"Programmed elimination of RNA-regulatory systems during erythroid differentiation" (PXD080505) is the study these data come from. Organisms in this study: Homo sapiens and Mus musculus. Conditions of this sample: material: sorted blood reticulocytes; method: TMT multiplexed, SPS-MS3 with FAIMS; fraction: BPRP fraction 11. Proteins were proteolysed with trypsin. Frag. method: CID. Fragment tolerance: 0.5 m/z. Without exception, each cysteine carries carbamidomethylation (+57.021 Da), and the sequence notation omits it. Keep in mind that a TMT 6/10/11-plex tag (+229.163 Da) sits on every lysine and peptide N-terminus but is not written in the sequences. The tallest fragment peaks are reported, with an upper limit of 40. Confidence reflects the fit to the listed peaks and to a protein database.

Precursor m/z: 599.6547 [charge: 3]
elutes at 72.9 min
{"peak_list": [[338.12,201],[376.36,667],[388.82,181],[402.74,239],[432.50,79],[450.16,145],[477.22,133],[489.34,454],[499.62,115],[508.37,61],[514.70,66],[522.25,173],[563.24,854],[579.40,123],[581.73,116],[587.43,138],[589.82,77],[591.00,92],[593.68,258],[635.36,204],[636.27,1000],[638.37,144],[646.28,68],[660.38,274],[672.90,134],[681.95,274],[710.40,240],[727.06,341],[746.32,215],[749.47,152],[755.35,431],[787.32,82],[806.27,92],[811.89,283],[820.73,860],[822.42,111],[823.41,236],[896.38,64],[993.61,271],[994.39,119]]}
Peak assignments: y4 = 522.25; y5 = 635.36; y8 = 896.38; y9 = 993.61; y13^2+ = 727.06; b2 = 432.50; b4^2+ = 338.12; b5^2+ = 402.74; b8^2+ = 508.37; b9^2+ = 581.73; b10^2+ = 638.37; b11^2+ = 681.95; b12^2+ = 755.35; b13^2+ = 811.89; b5-17 = 787.32; b11-18^2+ = 672.90; b12-18^2+ = 746.32; parent-18^3+ = 593.68
Proposed sequence: DSSREPGGFLSFLR (99%)
Modifications: only the fixed ones
Matched intensity: 37%
Bond coverage: 11 of 13
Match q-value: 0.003